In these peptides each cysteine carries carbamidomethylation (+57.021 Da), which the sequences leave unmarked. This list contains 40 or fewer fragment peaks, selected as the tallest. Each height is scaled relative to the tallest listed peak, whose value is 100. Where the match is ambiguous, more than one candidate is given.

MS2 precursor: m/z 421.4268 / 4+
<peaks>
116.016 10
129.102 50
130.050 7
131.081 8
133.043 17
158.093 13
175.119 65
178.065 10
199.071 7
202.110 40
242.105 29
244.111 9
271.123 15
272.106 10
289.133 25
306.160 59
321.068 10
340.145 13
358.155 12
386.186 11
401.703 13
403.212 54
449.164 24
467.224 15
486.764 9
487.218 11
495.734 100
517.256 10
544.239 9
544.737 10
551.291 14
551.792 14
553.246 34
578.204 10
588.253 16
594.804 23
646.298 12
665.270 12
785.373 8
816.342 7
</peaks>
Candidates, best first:
1. KCCEDGMRENPMR, probability 0.99
Elemental formula: C63H107N23O23S4
Precursor mass error: -0.7 ppm
Backbone bonds with an ion: 11 of 12
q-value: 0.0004
From protein: Complement C3 (C3, P01024)
Residues: 692-704
Measured neutral mass: 1681.678 Da
Residues the ladder does not order: K1-C2
Peak identities:
y1: 175.119
y2: 306.160
y3: 403.212
y3^2: 202.110
y4: 517.256
y5: 646.298
y6^2: 401.703
y7^2: 467.224
y8^2: 495.734
y9^2: 553.246
b2: 289.133
b3: 449.164
b4: 578.204
y1-NH3: 158.093
y3-NH3: 386.186
y6-NH3: 785.373
y8-NH3^2: 487.218
y9-H2O^2: 544.239
y9-NH3^2: 544.737
b2-H2O: 271.123
b2-NH3: 272.106
internal CC: 321.068
imm(C(cam)): 133.043

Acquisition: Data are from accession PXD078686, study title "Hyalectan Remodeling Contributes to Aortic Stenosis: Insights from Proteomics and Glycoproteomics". The sample material stems from Homo sapiens. Sample details: material: aortic valve leaflet; extract: 4 M guanidine hydrochloride extract (core matrisome), deglycosylated. Peptides were generated by digestion with trypsin. Acquisition details: instrument Q Exactive HF, fragmentation HCD.